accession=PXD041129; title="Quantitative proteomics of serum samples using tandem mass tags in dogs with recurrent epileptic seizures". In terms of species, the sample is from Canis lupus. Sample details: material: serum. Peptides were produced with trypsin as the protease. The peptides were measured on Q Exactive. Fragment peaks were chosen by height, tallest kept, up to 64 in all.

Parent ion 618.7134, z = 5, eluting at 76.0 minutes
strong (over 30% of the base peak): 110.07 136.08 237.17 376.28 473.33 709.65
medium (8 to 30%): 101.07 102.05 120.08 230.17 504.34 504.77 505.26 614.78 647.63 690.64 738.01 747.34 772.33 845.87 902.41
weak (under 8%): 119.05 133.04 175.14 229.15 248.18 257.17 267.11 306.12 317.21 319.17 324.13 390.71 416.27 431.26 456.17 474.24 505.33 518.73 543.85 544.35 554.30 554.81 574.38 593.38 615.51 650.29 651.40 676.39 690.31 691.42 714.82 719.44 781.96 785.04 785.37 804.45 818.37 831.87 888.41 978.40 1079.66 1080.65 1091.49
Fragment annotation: 376.28 = y1, 473.33 = y2, 237.17 = y2++, 574.38 = y3, 474.24 = b2, 690.31 = b4, 818.37 = b5, 978.40 = b6, 1091.49 = b7, 614.78 = b8++, 650.29 = b9++, 714.82 = b10++, 772.33 = b11++, 845.87 = b12++, 902.41 = b13++, 647.63 = b14+++, 690.64 = b15+++, 709.65 = b16+++, 747.34 = b17+++, 785.04 = b18+++, 267.11 = internal HE, 306.12 = internal HEG-H2O, 324.13 = internal HEG, 101.07 = imm(Q), 102.05 = imm(E), 110.07 = imm(H), 120.08 = imm(F), 133.04 = imm(C(cam)), 136.08 = imm(Y), 230.17 = tag ion, 785.37 = b18+++ 13C
Call: [TMT6plex]-EDSEQC[Carbamidomethyl]IHAEDFIHEGIIYTPK[TMT6plex]
Confidence in the match: near certain
Mods: a TMT 6/10/11-plex tag on the N-terminus, carbamidomethylation on C6 and a TMT 6/10/11-plex tag on K22; Elemental formula: C131[13C]8H211N31[15N]2O44S; Calculated monoisotopic mass: 3088.5217 Da; Error: +2.9 ppm; Intensity explained: 77%; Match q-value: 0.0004; Measured neutral mass: 3088.531 Da; Stretches of unproven order: E1-D2, S3-E4